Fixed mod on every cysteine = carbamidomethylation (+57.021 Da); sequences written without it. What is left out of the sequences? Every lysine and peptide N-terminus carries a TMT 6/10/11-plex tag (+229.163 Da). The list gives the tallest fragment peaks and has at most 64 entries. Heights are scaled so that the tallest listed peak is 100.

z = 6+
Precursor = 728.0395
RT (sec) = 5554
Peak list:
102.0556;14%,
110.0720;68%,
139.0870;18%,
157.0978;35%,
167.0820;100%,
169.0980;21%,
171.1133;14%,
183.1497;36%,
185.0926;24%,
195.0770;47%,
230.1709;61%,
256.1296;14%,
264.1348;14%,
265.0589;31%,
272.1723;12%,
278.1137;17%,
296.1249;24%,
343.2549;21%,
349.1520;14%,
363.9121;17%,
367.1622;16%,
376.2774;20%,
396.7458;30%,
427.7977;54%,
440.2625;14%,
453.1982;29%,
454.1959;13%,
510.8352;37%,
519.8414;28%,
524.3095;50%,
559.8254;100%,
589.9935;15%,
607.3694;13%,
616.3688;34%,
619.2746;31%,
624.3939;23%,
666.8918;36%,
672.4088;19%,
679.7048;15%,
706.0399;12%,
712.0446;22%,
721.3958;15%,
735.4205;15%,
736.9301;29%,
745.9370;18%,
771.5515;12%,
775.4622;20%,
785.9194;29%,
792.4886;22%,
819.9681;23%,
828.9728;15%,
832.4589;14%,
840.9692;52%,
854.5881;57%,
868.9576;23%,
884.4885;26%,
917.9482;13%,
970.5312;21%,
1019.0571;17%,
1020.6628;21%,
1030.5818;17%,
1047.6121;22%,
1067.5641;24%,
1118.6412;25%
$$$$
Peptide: IAKT(ph)PS(ph)PPEEPS(ph)PLPSPTASPNHTLAPASPAPVRPR, probability 0.35; else IAKT(ph)PS(ph)PPEEPSPLPS(ph)PTASPNHTLAPASPAPVRPR, probability 0.35; else IAKT(ph)PSPPEEPS(ph)PLPS(ph)PTASPNHTLAPASPAPVRPR, probability 0.25
The site of the modification is ambiguous.
Neutral mass: 4362.193 Da
Ions assigned (top candidate):
102.0556: immonium E
110.0720: immonium H
157.0978: int. PS-CO
167.0820: int. PS-H2O
169.0980: int. AP
185.0926: int. PS
230.1709: cleaved tag
256.1296: int. ASP
265.0589: int. PS(ph)
272.1723: y2
343.2549: b1
396.7458: y7++
427.7977: b4-H3PO4++
440.2625: y8++
453.1982: int. PPEE
524.3095: y10++
559.8254: y11++
589.9935: y17+++
607.3694: y5-NH3
616.3688: y12++
624.3939: y5
666.8918: y13++
679.7048: y20+++
721.3958: b9-H3PO4++
735.4205: y14++
771.5515: b3
775.4622: y7-NH3
785.9194: b10-H3PO4++
792.4886: y7
832.4589: y16-NH3++
840.9692: y16++
854.5881: b4-H3PO4
884.4885: y17++
917.9482: b12-H3PO4++
970.5312: y19++
1019.0571: y20++
1030.5818: y10-NH3
1047.6121: y10
1118.6412: y11

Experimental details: The material is from Mus musculus. Conditions of this sample: method: TMT labelled, phosphopeptide enrichment, LC-MS/MS. Protease used: trypsin. The method of fragmentation was HCD.